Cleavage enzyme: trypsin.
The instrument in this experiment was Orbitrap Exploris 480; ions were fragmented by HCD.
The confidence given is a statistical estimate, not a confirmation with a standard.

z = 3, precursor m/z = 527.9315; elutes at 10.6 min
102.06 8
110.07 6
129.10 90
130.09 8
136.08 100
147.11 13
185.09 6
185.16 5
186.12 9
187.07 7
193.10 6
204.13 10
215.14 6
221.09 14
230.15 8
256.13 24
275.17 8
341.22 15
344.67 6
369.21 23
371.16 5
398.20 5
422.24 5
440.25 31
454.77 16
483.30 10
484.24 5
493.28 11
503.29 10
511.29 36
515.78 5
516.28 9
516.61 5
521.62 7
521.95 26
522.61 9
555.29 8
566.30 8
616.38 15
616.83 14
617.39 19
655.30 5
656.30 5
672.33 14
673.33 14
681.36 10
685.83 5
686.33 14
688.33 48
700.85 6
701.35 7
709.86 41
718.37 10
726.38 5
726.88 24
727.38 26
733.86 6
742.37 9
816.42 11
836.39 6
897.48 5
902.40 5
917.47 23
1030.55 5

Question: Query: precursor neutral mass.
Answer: It is 1580.773 Da, since (m/z − 1.00728) × 3 gives that value.

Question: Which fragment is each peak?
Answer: immonium E (102.06), y1-H2O (129.10), y1-NH3 (130.09), immonium Y (136.08), y1 (147.11), a2 (193.10), b2 (221.09), y3 (275.17), y7++ (344.67), y10++ (515.78), y11++ (566.30), y12++ (616.83), y13++ (681.36), y7 (688.33), y14-H2O++ (700.85), y14-NH3++ (701.35), y14++ (709.86), y8 (816.42), y9 (917.47), y10 (1030.55)

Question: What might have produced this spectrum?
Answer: YGETTITKPSNDGAK
How sure: near certain
Not ruled out: nothing close